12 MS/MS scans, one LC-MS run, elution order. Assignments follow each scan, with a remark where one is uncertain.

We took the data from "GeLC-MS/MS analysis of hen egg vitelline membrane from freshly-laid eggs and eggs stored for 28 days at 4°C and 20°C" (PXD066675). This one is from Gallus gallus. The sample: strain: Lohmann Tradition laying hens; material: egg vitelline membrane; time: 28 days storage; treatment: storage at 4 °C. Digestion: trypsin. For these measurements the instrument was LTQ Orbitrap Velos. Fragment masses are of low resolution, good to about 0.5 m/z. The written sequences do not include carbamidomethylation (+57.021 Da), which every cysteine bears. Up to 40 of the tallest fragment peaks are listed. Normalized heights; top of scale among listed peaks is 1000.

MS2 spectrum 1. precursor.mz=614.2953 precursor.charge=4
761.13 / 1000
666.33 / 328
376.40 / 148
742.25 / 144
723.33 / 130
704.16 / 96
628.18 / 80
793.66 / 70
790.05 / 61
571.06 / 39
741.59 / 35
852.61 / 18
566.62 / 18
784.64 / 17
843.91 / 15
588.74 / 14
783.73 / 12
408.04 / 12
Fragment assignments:
y6^2 376.40
y17^3 666.33
y18^3 704.16
y22^3 790.05
b9-18 742.25
y21^3 or b22^3 761.13
Likeliest peptide: SSGGGLDVSQTEDRQADGRYTVR
Conf.: probable, 90%
Calculated mass: 2453.1531 Da | Cleavages seen: 4 of 22 | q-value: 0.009 | Organism: Gallus gallus

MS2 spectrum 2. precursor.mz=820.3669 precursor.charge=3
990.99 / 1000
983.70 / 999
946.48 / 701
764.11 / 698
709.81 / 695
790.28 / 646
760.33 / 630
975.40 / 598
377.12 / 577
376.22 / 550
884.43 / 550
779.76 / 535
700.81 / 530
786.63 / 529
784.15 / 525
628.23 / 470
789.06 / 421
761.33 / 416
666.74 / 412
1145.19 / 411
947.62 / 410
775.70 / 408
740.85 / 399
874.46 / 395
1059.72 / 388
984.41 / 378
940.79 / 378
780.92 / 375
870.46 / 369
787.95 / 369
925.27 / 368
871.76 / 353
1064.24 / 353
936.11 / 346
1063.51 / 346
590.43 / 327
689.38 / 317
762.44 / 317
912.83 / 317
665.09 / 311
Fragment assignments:
y6 689.38
y7 760.33
y8 946.48
y9 1059.72
y17^2 983.70
y18^2 1063.51
y19^2 1145.19
b12^2 700.81
y8 13C 947.62
Likeliest peptide: IGYCSNTCSKTQIWATSHGCK
Conf.: probable, 90%
Calculated mass: 2458.0828 Da | Cleavages seen: 7 of 20 | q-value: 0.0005

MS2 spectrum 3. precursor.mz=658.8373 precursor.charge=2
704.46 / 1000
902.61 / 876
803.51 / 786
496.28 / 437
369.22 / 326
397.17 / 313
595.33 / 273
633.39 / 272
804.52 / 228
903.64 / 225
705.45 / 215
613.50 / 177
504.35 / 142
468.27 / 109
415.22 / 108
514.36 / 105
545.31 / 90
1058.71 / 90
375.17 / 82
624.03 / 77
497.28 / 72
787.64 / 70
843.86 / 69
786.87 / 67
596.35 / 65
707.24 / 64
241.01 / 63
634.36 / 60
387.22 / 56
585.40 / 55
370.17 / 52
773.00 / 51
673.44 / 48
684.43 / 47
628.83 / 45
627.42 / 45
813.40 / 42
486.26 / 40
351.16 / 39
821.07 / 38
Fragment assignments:
y3 375.17
y4 504.35
y5 633.39
y6 704.46
y7 803.51
y8 902.61
y10 1058.71
b4 415.22
b5 514.36
b6 613.50
b7 684.43
b8 813.40
b4-18 397.17
b5-18 496.28
b6-18 595.33
a4 387.22
b6-18 13C 596.35
y5 13C 634.36
y6 13C 705.45
y7 13C 804.52
y8 13C 903.64
Likeliest peptide: EEGVVVAEESIR
Conf.: secure, 99%
Calculated mass: 1315.6620 Da | Cleavages seen: 7 of 11 | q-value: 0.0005 | Organism: Gallus gallus

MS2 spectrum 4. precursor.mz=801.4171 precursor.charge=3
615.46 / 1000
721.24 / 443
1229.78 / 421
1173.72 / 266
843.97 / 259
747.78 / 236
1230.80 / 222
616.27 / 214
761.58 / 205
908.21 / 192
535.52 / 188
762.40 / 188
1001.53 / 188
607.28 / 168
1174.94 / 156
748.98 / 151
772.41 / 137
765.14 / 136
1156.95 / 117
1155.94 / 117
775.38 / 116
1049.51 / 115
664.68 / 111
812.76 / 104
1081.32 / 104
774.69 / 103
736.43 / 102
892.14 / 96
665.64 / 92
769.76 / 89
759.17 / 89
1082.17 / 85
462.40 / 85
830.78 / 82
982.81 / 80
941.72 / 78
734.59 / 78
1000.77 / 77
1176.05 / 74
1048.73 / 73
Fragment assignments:
y4 462.40
y11 1229.78
y11^2 615.46
y12^2 664.68
y16^2 908.21
y18^2 1000.77
b10 1173.72
y9-17 1001.53
y11 13C 1230.80
Likeliest peptide: ELCGKEIPFVPNQGQKDTITK
Conf.: probable, 90%
Calculated mass: 2401.2311 Da | Cleavages seen: 5 of 20 | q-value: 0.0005 | Organism: Gallus gallus

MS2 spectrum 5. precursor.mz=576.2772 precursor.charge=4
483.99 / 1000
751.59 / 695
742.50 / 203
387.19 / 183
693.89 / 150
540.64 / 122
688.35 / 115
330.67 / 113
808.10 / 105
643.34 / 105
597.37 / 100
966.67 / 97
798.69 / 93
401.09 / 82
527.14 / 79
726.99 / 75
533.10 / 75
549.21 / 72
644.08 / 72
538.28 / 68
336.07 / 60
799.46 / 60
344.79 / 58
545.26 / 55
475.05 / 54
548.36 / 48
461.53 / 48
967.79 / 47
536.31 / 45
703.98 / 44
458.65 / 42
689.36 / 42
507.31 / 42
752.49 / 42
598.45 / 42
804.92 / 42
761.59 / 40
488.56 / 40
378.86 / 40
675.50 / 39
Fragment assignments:
y4 507.31
y11^2 643.34
y12^2 693.89
y13^2 751.59
y14^2 808.10
b6 688.35
b6^2 344.79
b7^2 401.09
y13-18^2 742.50
b6 13C 689.36
Likeliest peptide: SGCRNIIDTYGKIDSDFQGR
Conf.: probable, 90%
Calculated mass: 2301.0808 Da | Cleavages seen: 5 of 19 | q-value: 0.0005 | Organism: Gallus gallus

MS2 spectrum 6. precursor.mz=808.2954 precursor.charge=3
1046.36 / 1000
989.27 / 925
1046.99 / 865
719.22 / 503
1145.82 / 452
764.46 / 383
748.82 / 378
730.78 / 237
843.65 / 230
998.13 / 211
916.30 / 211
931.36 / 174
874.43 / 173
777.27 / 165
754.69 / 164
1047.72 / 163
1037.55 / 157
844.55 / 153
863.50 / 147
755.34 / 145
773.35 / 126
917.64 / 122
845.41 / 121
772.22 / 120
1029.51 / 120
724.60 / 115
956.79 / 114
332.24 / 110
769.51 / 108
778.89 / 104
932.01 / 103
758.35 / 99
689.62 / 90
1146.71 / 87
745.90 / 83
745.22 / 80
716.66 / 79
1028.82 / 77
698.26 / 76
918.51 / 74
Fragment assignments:
y3 332.24
y7 863.50
y11^2 698.26
y12^2 754.69
b7 916.30
b8 1029.51
b11^2 716.66
b14^2 931.36
b15^2 989.27
b16^2 1046.36
b18^2 1145.82
y12-18^2 745.22
y16-18^2 998.13
b16-18^2 1037.55
a6 773.35
Likeliest peptide: YSCCETDLCNEKWDDDPTD
Conf.: probable, 90%
Calculated mass: 2421.8672 Da | Cleavages seen: 8 of 18 | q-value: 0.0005 | Organism: Gallus gallus

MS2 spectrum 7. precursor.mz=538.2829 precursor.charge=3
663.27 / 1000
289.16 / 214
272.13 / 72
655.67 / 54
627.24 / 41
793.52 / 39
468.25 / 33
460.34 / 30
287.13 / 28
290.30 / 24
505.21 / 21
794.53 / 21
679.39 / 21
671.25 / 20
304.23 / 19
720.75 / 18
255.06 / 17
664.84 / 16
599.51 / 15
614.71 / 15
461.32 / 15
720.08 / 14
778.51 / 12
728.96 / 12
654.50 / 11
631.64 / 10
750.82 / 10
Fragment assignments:
y2 289.16
y6 679.39
y11^2 655.67
b6 778.51
b11^2 663.27
y2-17 272.13
b2-17 287.13
Likeliest peptide: FRIDVFRFAGDNR
Conf.: secure, 99%
Calculated mass: 1611.8270 Da | Cleavages seen: 4 of 12 | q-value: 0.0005 | Organism: Gallus gallus

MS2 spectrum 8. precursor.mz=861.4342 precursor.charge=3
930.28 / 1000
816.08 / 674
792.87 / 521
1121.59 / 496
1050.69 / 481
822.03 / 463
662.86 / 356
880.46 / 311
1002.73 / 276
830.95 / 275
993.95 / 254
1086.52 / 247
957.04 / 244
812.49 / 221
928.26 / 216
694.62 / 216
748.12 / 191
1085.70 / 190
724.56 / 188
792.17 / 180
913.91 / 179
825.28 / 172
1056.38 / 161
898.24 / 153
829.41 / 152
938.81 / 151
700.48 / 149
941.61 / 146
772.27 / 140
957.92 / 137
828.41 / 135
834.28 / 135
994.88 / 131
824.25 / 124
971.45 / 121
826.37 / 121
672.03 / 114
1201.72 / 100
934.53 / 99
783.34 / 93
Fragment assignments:
y8 828.41
b14^2 672.03
b16^2 772.27
b23^2 1085.70
b24^2 1121.59
b8-18 783.34
b14-18^2 662.86
y9 or b10-18 941.61
Likeliest peptide: SVDRASGKASAVNVSLVLADSAAACY
Conf.: probable, 90%
Calculated mass: 2581.2806 Da | Cleavages seen: 5 of 25 | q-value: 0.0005 | Organism: Gallus gallus

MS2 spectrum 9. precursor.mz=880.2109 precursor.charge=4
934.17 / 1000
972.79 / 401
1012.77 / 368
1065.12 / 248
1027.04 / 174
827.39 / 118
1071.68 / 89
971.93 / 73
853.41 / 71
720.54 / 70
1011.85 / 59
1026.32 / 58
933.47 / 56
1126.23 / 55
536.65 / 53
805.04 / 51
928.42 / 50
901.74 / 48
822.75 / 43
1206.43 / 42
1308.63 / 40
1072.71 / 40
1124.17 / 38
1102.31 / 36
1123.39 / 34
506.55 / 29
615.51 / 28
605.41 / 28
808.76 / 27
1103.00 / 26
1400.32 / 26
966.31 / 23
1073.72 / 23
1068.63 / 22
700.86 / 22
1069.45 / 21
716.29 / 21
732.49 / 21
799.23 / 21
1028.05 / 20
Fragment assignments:
y5 732.49
y8 1071.68
y19^2 1123.39
b5 605.41
b6 720.54
Likeliest peptide: TLINYDPSPASNPVIIRTNPAVIPIECHYPR
Conf.: probable, 90%
Calculated mass: 3516.8188 Da | Cleavages seen: 5 of 30 | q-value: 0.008 | Organism: Gallus gallus

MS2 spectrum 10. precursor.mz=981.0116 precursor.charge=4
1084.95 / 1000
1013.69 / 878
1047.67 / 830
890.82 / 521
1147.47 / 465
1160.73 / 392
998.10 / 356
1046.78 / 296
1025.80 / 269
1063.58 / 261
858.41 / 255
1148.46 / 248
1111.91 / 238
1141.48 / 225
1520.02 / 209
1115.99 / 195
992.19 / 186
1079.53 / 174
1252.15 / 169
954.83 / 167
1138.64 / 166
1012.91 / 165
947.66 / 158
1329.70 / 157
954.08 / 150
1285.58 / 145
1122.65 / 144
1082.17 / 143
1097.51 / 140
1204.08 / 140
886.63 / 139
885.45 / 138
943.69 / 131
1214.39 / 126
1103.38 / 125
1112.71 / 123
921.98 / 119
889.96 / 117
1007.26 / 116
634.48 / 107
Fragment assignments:
y5 634.48
y15^2 889.96
y16^2 954.08
y20^2 1147.47
y21^2 1204.08
y22^2 1285.58
b9 885.45
b26-18^2 1329.70
y28^3 or y18^2 1046.78
y19^2 or b22-18^2 1111.91
Likeliest peptide: APDCGGILTPLGLSYLAEVSKPHAEVVLRQDLM(+15.99)AQR
Conf.: probable, 90%
Calculated mass: 3920.0288 Da | Cleavages seen: 7 of 35 | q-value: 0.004

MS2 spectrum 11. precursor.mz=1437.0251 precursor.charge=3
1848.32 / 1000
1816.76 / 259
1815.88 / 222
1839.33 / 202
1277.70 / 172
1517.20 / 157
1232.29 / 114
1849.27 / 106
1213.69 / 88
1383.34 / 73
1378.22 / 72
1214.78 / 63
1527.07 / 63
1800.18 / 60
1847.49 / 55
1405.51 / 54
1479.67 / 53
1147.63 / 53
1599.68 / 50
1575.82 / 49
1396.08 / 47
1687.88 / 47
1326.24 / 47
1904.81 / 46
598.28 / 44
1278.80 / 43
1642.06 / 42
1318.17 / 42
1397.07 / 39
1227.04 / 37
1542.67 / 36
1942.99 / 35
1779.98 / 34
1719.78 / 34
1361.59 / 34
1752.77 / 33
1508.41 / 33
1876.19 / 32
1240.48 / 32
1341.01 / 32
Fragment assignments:
y11 1277.70
y13 1479.67
y22^2 1240.48
y24^2 1326.24
y34^2 1848.32
y34^3 1232.29
y35^2 1904.81
y37^3 1361.59
b28^2 1517.20
b5-17 598.28
y34-17^2 or y34-18^2 1839.33
y11 13C 1278.80
Likeliest peptide: NLCNIPCSALLSSDITASVNCAKKIVSDGNGM(+15.99)NAWVAWR
Conf.: uncertain, 60%

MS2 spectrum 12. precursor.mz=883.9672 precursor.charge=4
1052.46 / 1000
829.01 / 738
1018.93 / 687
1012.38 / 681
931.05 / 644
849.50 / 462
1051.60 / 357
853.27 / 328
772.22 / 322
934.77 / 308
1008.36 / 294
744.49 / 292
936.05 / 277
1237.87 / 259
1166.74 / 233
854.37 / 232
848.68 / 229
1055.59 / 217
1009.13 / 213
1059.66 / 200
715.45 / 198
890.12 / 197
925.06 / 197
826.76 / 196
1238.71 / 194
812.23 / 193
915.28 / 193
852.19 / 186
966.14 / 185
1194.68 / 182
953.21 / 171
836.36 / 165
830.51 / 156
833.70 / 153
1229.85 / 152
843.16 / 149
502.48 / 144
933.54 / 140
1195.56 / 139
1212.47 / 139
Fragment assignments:
y12^2 715.45
y13^2 772.22
y16^2 934.77
y17^2 1008.36
y18^2 1051.60
y22^2 1237.87
y23^3 849.50
b4 502.48
b6 744.49
b9 1059.66
b15^2 833.70
b16^2 890.12
b19^2 1052.46
Likeliest peptide: M(+15.99)KILELPFASGDLSM(+15.99)LVLLPDEVSDLERIEK
Conf.: probable, 90%
Calculated mass: 3531.8456 Da | Cleavages seen: 10 of 30 | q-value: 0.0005